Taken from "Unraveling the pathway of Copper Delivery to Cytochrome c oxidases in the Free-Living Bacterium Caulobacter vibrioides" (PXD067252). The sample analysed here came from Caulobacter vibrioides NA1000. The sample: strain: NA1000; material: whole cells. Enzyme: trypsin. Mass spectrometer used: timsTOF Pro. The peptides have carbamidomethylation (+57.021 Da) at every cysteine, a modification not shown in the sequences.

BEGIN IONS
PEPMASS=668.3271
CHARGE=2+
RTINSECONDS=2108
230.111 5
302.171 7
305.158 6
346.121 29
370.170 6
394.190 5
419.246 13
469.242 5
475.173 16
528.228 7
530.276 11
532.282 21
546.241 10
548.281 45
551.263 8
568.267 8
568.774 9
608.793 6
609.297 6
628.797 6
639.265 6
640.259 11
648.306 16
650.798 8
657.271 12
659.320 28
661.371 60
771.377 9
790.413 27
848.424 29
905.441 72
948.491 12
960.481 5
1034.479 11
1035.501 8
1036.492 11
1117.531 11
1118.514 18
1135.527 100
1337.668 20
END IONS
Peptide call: TVTEDEIEMLR
Confidence: near certain, 99%
Modified residues: none
Calculated monoisotopic mass: 1334.6388 Da
Mass error: +0.6 ppm
Intensity explained: 64%
Cleavages seen: 7 of 10
Protein: GPH-family phosphatase (CCNA_01715, A0A0H3C789)
Residues whose order the peaks leave open: T1-V2, M9-R11
Assigned peaks: 419.246 = y3; 548.281 = y4; 661.371 = y5; 790.413 = y6; 905.441 = y7; 1034.479 = y8; 1135.527 = y9; 568.267 = y9(2+); 302.171 = b3; 546.241 = b5; 530.276 = y4-H2O; 1117.531 = y9-H2O; 1118.514 = y9-NH3; 608.793 = y10-H2O(2+); 609.297 = y10-NH3(2+); 528.228 = b5-H2O; 657.271 = b6-H2O; 659.320 = parent-H2O(2+)